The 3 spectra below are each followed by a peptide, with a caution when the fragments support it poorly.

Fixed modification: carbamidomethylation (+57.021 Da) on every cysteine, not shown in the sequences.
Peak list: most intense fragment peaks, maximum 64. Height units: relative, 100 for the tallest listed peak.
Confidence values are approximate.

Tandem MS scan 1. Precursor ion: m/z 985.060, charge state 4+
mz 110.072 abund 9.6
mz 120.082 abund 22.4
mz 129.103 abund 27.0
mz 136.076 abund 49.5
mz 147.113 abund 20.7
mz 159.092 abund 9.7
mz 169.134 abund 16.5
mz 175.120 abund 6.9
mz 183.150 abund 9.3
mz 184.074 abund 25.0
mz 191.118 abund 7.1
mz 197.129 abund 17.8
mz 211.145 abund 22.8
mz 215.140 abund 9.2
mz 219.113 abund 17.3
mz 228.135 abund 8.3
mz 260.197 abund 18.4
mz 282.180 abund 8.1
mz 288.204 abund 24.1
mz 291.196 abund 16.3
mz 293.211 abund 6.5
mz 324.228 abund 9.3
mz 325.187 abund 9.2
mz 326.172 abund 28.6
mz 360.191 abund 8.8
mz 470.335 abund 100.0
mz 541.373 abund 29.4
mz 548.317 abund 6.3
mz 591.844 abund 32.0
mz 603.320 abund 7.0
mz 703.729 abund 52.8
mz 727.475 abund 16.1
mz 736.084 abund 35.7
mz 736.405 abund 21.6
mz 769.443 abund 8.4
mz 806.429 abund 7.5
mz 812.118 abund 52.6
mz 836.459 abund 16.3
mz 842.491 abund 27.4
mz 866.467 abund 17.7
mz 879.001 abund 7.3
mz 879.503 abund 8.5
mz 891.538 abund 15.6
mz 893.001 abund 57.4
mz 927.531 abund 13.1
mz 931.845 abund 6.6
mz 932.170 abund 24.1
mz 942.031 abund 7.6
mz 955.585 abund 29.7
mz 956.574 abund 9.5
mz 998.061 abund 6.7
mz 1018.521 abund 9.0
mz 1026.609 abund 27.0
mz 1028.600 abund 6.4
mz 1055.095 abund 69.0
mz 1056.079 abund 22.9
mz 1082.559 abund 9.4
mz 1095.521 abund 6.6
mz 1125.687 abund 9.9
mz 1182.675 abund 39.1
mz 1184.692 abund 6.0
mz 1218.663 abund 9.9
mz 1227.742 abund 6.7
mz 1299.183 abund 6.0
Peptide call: LNPSRPLIPGHPPASHLPLNPVEYLTVAIDSVAPLIK picked at isotope +1
Probability correct: 98%
Next best: none
Calculated monoisotopic mass: 3935.2037 Da
Bonds covered: 20 of 36
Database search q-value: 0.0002
From protein: Small ribosomal subunit protein uS7m (rsm7, Q7S6M9)
Order taken from the database: L1-N2, S4-I8, P9-H11, P12-H16, P18-L19, V22-E23, L25-T26, S31-V32, P34-L35
Ion assignments:
mz 110.072 abund 9.6 (imm H)
mz 120.082 abund 22.4 (?)
mz 129.103 abund 27.0 (y1-H2O+)
mz 136.076 abund 49.5 (imm Y)
mz 147.113 abund 20.7 (y1+)
mz 159.092 abund 9.7 (?)
mz 169.134 abund 16.5 (int PV-CO)
mz 175.120 abund 6.9 (?)
mz 183.150 abund 9.3 (int PL-CO)
mz 184.074 abund 25.0 (?)
mz 191.118 abund 7.1 (?)
mz 197.129 abund 17.8 (int PV)
mz 211.145 abund 22.8 (int PL)
mz 215.140 abund 9.2 (int LT)
mz 219.113 abund 17.3 (?)
mz 228.135 abund 8.3 (b2+)
mz 260.197 abund 18.4 (y2+)
mz 282.180 abund 8.1 (int APL)
mz 288.204 abund 24.1 (?)
mz 291.196 abund 16.3 (?)
mz 293.211 abund 6.5 (?)
mz 324.228 abund 9.3 (int PLI)
mz 325.187 abund 9.2 (b3+)
mz 326.172 abund 28.6 (int PVE)
mz 360.191 abund 8.8 (?)
mz 470.335 abund 100.0 (y4+)
mz 541.373 abund 29.4 (y5+)
mz 548.317 abund 6.3 (?)
mz 591.844 abund 32.0 (b11++)
mz 603.320 abund 7.0 (?)
mz 703.729 abund 52.8 (b20+++)
mz 727.475 abund 16.1 (y7+)
mz 736.084 abund 35.7 (b21+++)
mz 736.405 abund 21.6 (?)
mz 769.443 abund 8.4 (?)
mz 806.429 abund 7.5 (?)
mz 812.118 abund 52.6 (b23+++)
mz 836.459 abund 16.3 (b16++)
mz 842.491 abund 27.4 (y8+)
mz 866.467 abund 17.7 (b24+++)
mz 879.001 abund 7.3 (?)
mz 879.503 abund 8.5 (?)
mz 891.538 abund 15.6 (b8+)
mz 893.001 abund 57.4 (b17++)
mz 927.531 abund 13.1 (?)
mz 931.845 abund 6.6 (?)
mz 932.170 abund 24.1 (?)
mz 942.031 abund 7.6 (?)
mz 955.585 abund 29.7 (y9+)
mz 956.574 abund 9.5 (?)
mz 998.061 abund 6.7 (b19++)
mz 1018.521 abund 9.0 (?)
mz 1026.609 abund 27.0 (y10+)
mz 1028.600 abund 6.4 (b10-NH3+)
mz 1055.095 abund 69.0 (b20++)
mz 1056.079 abund 22.9 (?)
mz 1082.559 abund 9.4 (?)
mz 1095.521 abund 6.6 (?)
mz 1125.687 abund 9.9 (y11+)
mz 1182.675 abund 39.1 (b11+)
mz 1184.692 abund 6.0 (?)
mz 1218.663 abund 9.9 (?)
mz 1227.742 abund 6.7 (?)
mz 1299.183 abund 6.0 (?)

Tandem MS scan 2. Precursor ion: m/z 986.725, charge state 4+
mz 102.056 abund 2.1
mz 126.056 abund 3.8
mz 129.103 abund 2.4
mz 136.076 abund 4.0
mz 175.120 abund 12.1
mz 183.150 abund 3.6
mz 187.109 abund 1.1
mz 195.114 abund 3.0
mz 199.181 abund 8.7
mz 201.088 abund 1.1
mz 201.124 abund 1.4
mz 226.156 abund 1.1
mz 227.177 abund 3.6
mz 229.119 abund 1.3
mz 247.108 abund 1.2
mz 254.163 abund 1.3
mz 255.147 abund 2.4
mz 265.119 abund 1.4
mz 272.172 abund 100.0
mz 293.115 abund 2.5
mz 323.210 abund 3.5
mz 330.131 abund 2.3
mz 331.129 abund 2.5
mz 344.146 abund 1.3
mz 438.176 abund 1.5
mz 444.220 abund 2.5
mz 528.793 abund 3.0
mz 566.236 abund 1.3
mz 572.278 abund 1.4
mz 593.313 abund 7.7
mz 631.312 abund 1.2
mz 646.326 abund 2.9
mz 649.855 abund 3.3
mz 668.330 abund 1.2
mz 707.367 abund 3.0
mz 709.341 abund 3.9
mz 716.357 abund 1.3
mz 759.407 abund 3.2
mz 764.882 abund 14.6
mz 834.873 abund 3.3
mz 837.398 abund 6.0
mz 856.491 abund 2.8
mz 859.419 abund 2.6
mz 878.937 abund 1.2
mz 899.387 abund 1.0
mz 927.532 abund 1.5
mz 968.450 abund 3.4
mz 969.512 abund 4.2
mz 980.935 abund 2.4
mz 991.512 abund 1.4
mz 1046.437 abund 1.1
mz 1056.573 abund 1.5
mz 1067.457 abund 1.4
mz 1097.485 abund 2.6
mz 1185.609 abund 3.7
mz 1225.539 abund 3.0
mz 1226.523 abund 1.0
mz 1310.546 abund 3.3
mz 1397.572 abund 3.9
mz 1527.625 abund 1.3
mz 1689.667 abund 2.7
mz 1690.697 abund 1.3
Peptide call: LLPPPPKPIEAEEIDDVEYESGADIQEMGAHQGDPR picked at isotope +1
Probability correct: 90%
Next best: none
Calculated monoisotopic mass: 3941.8629 Da
Bonds covered: 14 of 35
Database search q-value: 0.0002
From protein: Chaperone dnaJ (NCU00465, U9WH18)
Order taken from the database: P3-K7, P8-E18, S21-I25, G29-A30, G33-D34
Ion assignments:
mz 102.056 abund 2.1 (imm E)
mz 126.056 abund 3.8 (?)
mz 129.103 abund 2.4 (?)
mz 136.076 abund 4.0 (imm Y)
mz 175.120 abund 12.1 (y1+)
mz 183.150 abund 3.6 (?)
mz 187.109 abund 1.1 (?)
mz 195.114 abund 3.0 (int PP)
mz 199.181 abund 8.7 (a2+)
mz 201.088 abund 1.1 (int EA)
mz 201.124 abund 1.4 (int ID-CO)
mz 226.156 abund 1.1 (int PK)
mz 227.177 abund 3.6 (b2+)
mz 229.119 abund 1.3 (int ID)
mz 247.108 abund 1.2 (?)
mz 254.163 abund 1.3 (y2-H2O+)
mz 255.147 abund 2.4 (y2-NH3+)
mz 265.119 abund 1.4 (int EY-CO)
mz 272.172 abund 100.0 (y2+)
mz 293.115 abund 2.5 (int EY)
mz 323.210 abund 3.5 (int PPK)
mz 330.131 abund 2.3 (int EAE)
mz 331.129 abund 2.5 (?)
mz 344.146 abund 1.3 (int IDD)
mz 438.176 abund 1.5 (int HQGD)
mz 444.220 abund 2.5 (y4+)
mz 528.793 abund 3.0 (?)
mz 566.236 abund 1.3 (?)
mz 572.278 abund 1.4 (y5+)
mz 593.313 abund 7.7 (?)
mz 631.312 abund 1.2 (?)
mz 646.326 abund 2.9 (?)
mz 649.855 abund 3.3 (?)
mz 668.330 abund 1.2 (?)
mz 707.367 abund 3.0 (?)
mz 709.341 abund 3.9 (y6+)
mz 716.357 abund 1.3 (?)
mz 759.407 abund 3.2 (?)
mz 764.882 abund 14.6 (?)
mz 834.873 abund 3.3 (y16++)
mz 837.398 abund 6.0 (y8+)
mz 856.491 abund 2.8 (?)
mz 859.419 abund 2.6 (?)
mz 878.937 abund 1.2 (?)
mz 899.387 abund 1.0 (y17++)
mz 927.532 abund 1.5 (?)
mz 968.450 abund 3.4 (y9+)
mz 969.512 abund 4.2 (?)
mz 980.935 abund 2.4 (y18++)
mz 991.512 abund 1.4 (?)
mz 1046.437 abund 1.1 (?)
mz 1056.573 abund 1.5 (?)
mz 1067.457 abund 1.4 (y29+++)
mz 1097.485 abund 2.6 (y10+)
mz 1185.609 abund 3.7 (?)
mz 1225.539 abund 3.0 (y11+)
mz 1226.523 abund 1.0 (?)
mz 1310.546 abund 3.3 (?)
mz 1397.572 abund 3.9 (?)
mz 1527.625 abund 1.3 (?)
mz 1689.667 abund 2.7 (?)
mz 1690.697 abund 1.3 (?)

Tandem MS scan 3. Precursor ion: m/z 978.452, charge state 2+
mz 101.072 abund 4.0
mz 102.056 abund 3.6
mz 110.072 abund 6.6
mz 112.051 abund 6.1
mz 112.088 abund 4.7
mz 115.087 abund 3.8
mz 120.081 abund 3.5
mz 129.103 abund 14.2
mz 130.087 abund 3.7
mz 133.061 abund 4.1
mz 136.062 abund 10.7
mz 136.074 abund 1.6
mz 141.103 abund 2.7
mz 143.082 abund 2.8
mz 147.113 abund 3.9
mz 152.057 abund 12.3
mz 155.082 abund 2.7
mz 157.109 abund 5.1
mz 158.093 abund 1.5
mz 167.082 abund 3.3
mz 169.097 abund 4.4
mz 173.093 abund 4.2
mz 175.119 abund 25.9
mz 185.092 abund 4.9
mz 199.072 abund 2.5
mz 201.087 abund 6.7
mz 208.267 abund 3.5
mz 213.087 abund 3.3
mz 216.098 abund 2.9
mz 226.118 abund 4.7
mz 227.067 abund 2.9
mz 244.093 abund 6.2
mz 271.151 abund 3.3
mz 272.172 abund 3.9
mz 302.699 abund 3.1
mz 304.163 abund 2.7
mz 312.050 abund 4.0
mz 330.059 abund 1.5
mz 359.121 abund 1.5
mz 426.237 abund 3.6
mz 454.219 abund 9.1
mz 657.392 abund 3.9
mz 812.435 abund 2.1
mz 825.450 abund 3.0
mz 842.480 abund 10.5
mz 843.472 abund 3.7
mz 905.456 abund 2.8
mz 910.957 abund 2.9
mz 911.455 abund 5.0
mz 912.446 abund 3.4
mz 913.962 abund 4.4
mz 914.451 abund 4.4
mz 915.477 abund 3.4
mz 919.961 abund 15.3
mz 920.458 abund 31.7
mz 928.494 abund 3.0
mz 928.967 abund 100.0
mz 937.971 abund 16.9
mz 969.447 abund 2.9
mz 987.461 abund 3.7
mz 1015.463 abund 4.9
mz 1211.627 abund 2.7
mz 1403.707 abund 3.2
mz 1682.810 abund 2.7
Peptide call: RNNS[Phospho]SGGSSSVPLSQIER picked at isotope +1
Probability correct: 75%
Next best: something else (25%)
Ion assignments:
mz 101.072 abund 4.0 (imm Q)
mz 102.056 abund 3.6 (imm E)
mz 110.072 abund 6.6 (?)
mz 112.051 abund 6.1 (?)
mz 112.088 abund 4.7 (imm R-NH3)
mz 115.087 abund 3.8 (?)
mz 120.081 abund 3.5 (?)
mz 129.103 abund 14.2 (?)
mz 130.087 abund 3.7 (?)
mz 133.061 abund 4.1 (?)
mz 136.062 abund 10.7 (?)
mz 136.074 abund 1.6 (?)
mz 141.103 abund 2.7 (?)
mz 143.082 abund 2.8 (?)
mz 147.113 abund 3.9 (?)
mz 152.057 abund 12.3 (?)
mz 155.082 abund 2.7 (?)
mz 157.109 abund 5.1 (y1-H2O+)
mz 158.093 abund 1.5 (y1-NH3+)
mz 167.082 abund 3.3 (?)
mz 169.097 abund 4.4 (?)
mz 173.093 abund 4.2 (?)
mz 175.119 abund 25.9 (y1+)
mz 185.092 abund 4.9 (?)
mz 199.072 abund 2.5 (?)
mz 201.087 abund 6.7 (?)
mz 208.267 abund 3.5 (?)
mz 213.087 abund 3.3 (?)
mz 216.098 abund 2.9 (?)
mz 226.118 abund 4.7 (?)
mz 227.067 abund 2.9 (?)
mz 244.093 abund 6.2 (?)
mz 271.151 abund 3.3 (b2+)
mz 272.172 abund 3.9 (?)
mz 302.699 abund 3.1 (?)
mz 304.163 abund 2.7 (y2+)
mz 312.050 abund 4.0 (?)
mz 330.059 abund 1.5 (?)
mz 359.121 abund 1.5 (?)
mz 426.237 abund 3.6 (int PLSQ)
mz 454.219 abund 9.1 (b4-H3PO4+)
mz 657.392 abund 3.9 (?)
mz 812.435 abund 2.1 (?)
mz 825.450 abund 3.0 (y7-NH3+)
mz 842.480 abund 10.5 (y7+)
mz 843.472 abund 3.7 (?)
mz 905.456 abund 2.8 (?)
mz 910.957 abund 2.9 (?)
mz 911.455 abund 5.0 (?)
mz 912.446 abund 3.4 (?)
mz 913.962 abund 4.4 (?)
mz 914.451 abund 4.4 (?)
mz 915.477 abund 3.4 (?)
mz 919.961 abund 15.3 (?)
mz 920.458 abund 31.7 (?)
mz 928.494 abund 3.0 (?)
mz 928.967 abund 100.0 (precursor-H3PO4++)
mz 937.971 abund 16.9 (?)
mz 969.447 abund 2.9 (precursor-NH3++)
mz 987.461 abund 3.7 (?)
mz 1015.463 abund 4.9 (b11-H3PO4+)
mz 1211.627 abund 2.7 (?)
mz 1403.707 abund 3.2 (y14+)
mz 1682.810 abund 2.7 (b17-H3PO4+)

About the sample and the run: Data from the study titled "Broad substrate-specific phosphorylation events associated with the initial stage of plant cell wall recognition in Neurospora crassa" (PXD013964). Source species: Neurospora crassa. Digested with trypsin. Instrument | Q Exactive.